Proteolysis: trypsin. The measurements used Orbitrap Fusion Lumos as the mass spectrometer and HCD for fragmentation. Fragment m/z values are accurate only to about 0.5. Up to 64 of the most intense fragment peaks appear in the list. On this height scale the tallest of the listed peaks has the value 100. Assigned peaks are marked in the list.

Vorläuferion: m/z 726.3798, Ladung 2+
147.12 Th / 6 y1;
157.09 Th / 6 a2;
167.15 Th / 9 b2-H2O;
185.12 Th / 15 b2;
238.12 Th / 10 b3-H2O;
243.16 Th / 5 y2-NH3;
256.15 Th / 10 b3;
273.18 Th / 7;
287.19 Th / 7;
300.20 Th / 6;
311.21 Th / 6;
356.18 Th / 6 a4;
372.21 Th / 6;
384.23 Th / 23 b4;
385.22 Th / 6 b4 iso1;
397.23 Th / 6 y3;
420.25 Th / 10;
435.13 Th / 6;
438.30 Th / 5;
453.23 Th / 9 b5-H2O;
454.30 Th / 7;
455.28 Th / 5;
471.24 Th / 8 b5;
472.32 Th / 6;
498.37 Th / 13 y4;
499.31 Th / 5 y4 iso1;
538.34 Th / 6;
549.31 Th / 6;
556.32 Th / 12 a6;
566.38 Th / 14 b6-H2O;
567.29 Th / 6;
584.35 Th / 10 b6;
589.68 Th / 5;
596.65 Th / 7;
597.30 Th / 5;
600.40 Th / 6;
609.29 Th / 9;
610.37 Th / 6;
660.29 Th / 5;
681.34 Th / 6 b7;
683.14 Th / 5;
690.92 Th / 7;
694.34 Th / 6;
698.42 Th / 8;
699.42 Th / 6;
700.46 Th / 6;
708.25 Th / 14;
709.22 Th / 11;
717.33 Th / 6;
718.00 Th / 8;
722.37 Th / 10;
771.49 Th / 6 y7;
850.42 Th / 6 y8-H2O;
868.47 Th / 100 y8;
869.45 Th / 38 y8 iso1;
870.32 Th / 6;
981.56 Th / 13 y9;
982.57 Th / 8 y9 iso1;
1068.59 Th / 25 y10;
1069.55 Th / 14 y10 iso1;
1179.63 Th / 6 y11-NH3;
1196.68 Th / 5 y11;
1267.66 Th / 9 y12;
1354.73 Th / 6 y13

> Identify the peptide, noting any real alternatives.
PSAQSLPASDTHLK - 0.99

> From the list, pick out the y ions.
y1, y3, y4, y7, y8, y9, y10, y11, y12 and y13.